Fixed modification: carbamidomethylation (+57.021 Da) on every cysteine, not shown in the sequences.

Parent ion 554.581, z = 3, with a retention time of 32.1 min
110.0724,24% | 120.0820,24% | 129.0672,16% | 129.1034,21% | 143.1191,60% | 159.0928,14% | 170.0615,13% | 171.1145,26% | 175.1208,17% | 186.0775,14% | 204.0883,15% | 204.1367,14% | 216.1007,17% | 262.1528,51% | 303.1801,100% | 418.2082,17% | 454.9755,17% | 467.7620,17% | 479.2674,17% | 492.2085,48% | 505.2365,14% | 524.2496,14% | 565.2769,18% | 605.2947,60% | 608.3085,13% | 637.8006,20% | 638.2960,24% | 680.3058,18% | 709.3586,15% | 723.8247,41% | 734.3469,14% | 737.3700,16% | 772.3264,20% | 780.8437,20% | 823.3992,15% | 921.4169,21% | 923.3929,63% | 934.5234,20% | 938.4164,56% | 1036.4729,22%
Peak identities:
* 175.1208 = y1 +R
* 303.1801 = y2 +Q
* 418.2082 = y3 +D
* 565.2769 = y4 +F
* 680.3058 = y5 +D
* 923.3929 = y8 +GGE
* 1036.4729 = y9 +L
* 637.8006 = y11²⁺ +TH
* 723.8247 = y13²⁺ +GD
* 780.8437 = y14²⁺ +N
* 216.1007 = b2 +TN
* 772.3264 = y14-NH3²⁺
* 143.1191 = LG-CO internal
* 171.1145 = LG internal
* 110.0724 = imm H
* 120.0820 = imm F
Top candidate: TNGDTHLGGEDFDQR (confidence 99%)
Formula: C67H100N22O28 | Theoretical neutral mass: 1660.7077 Da | Protein: Endoplasmic reticulum chaperone BiP (HSPA5, P11021) | Residues: 247-261 | Species: Homo sapiens

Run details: The specimen is from Homo sapiens. Fragmentation = HCD.